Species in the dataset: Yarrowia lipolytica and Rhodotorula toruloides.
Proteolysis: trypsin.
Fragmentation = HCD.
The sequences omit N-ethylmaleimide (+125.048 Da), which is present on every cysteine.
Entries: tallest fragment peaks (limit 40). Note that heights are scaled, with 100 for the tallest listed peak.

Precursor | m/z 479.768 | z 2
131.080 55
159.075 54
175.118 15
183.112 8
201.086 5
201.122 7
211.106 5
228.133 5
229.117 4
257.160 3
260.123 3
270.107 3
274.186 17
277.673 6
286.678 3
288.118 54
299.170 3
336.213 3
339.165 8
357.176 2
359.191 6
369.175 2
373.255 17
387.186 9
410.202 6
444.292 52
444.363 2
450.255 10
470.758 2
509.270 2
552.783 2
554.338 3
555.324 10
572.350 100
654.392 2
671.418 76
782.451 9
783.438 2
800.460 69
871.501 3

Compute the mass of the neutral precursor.
Multiplying (m/z − 1.00728) by 2 gives a neutral mass of 957.521 Da.

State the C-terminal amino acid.
R, arginine.

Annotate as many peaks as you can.
175.118 y1, 274.186 y2, 373.255 y3, 444.292 y4, 572.350 y5, 286.678 y5²⁺, 671.418 y6, 336.213 y6²⁺, 800.460 y7, 871.501 y8, 159.075 b2, 288.118 b3, 387.186 b4, 257.160 y2-NH3, 555.324 y5-NH3, 654.392 y6-NH3, 782.451 y7-H2O, 783.438 y7-NH3, 270.107 b3-H2O, 369.175 b4-H2O, 131.080 a2, 260.123 a3, 359.191 a4, 470.758 precursor-H2O²⁺, 201.086 int. AE, 201.122 int. EV-CO, 211.106 int. EV-H2O, 228.133 int. VQ, 229.117 int. EV, 299.170 int. VQA, 339.165 int. EVQ-H2O, 357.176 int. EVQ

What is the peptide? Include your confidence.
SAEVQAVVR
Reliability: 0.99

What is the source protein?
60S ribosomal protein l2 (Rt10032_c10g4331, A0A511KLF9, Rhodotorula toruloides), residues 297 to 305; it is shared, with other genes numbering 2.

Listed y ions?
y1, y2, y3, y4, y5, y6, y7 and y8.